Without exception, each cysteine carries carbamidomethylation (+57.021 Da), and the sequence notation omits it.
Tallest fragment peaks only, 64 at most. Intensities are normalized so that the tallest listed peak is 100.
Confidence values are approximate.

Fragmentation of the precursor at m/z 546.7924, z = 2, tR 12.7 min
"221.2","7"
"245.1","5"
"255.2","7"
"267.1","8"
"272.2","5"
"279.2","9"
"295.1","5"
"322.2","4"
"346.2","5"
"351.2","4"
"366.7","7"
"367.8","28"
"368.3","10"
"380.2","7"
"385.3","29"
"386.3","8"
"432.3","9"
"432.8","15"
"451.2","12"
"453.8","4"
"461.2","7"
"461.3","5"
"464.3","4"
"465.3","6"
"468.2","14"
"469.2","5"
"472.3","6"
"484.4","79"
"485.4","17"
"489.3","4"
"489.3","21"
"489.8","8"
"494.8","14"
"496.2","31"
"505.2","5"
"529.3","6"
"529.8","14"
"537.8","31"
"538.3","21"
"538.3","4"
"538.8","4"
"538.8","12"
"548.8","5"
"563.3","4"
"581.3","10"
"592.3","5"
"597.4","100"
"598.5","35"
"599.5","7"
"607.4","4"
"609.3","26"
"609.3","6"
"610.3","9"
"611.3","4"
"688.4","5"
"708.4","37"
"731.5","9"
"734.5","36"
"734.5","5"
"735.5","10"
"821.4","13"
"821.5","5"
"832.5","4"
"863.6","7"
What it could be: {"DNEHLVLPR": "firm, 99%"}
PTMs: none
Elemental formula: C47H77N15O15
Share of listed intensity explained: 64%
Bond coverage: 7 of 8
Protein: Hexokinase-1 (HXK1, P04806)
Taxon: Saccharomyces cerevisiae
Measured neutral mass: 1091.570 Da
Cleavage: one end was not made by the enzyme
Order not fixed by the main ion series: P8-R9
Fragment ions: {"y2": 272.2, "y3": 385.3, "y4": 484.4, "y5": 597.4, "y6": 734.5, "y6^2+": 367.8, "y7": 863.6, "y7^2+": 432.3, "y8^2+": 489.3, "b4": 496.2, "b5": 609.3, "b6": 708.4, "b7": 821.4, "y2-17": 255.2, "b5-17": 592.3, "a4": 468.2, "a5": 581.3, "precursor-18^2+": 537.8, "y3 iso1": 386.3, "y4 iso1": 485.4, "y5 iso1": 598.5}

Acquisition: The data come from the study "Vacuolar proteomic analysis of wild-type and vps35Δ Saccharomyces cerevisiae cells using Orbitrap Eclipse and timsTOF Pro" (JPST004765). Species: Saccharomyces cerevisiae. Vacuoles isolated from stationary-phase yeast cells; label-free LC-MS/MS acquired on Orbitrap Eclipse and timsTOF Pro for cross-validation. The sample: strain: BY4741; material: isolated vacuoles; genotype: wild type; time: stationary phase. Digestion protease: trypsin. Low-resolution MS/MS; allow 0.5 m/z on fragment masses.